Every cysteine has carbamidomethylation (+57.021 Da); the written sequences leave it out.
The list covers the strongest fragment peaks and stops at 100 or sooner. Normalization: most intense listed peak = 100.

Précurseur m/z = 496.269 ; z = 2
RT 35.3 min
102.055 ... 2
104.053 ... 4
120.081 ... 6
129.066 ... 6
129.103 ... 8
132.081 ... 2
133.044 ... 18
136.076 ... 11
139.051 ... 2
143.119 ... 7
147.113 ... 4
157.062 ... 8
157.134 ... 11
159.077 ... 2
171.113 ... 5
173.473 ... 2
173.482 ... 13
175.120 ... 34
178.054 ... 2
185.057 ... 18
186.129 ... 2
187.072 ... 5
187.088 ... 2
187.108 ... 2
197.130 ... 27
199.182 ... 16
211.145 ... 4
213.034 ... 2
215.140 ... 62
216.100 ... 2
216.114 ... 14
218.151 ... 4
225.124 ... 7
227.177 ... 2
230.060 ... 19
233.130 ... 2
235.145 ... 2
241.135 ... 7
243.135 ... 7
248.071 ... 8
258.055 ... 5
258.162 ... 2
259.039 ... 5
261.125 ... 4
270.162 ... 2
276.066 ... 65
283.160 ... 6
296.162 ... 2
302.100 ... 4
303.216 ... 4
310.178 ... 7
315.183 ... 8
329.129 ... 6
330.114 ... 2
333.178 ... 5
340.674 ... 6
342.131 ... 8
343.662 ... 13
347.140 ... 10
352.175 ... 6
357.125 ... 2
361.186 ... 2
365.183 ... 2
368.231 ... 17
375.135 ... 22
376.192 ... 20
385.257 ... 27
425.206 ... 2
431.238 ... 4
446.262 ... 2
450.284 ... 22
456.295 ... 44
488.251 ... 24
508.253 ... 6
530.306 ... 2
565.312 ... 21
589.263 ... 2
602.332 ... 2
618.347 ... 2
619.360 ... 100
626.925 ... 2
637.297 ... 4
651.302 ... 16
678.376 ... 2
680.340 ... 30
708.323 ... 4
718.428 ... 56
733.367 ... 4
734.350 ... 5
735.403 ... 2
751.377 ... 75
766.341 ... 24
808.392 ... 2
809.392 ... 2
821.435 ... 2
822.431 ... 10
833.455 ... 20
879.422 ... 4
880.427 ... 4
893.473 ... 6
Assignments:
  120.081 Imm-F
  143.119 a2
  171.113 b2
  175.120 y1
  431.238 y4
  530.306 y5
  821.435 y8
Leading candidate: VASGFVNAAR
Probability correct: 0.90
Next best: -
Elemental formula: C43H70N14O13
Matched intensity: 5%
Bond coverage: 4 of 9
Neutral mass: 990.523 Da
Order taken from the database: V1-A2, S3-F5, N7-A9
Apparently also in the isolation window: CDVYAPIR/2 at m/z 497.25, with b2 276.066, b3 375.135, y3 385.257, y4 456.295, y5 619.360, y6 718.428, y7 833.455

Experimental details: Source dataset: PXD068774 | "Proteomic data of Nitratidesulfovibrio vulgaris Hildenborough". Organism: Nitratidesulfovibrio vulgaris str. Hildenborough. Experimental condition: strain: Hildenborough DSM 644; material: whole cell pellet; treatment: no sulfamethoxazole; dose: 0 µM; medium: hydrogen, acetate, sulfate; time: day 31, late stationary phase; extract: tryptic digest of crude extract. Proteins were proteolysed with trypsin. The instrument in this experiment was Orbitrap Fusion; ions were fragmented by HCD.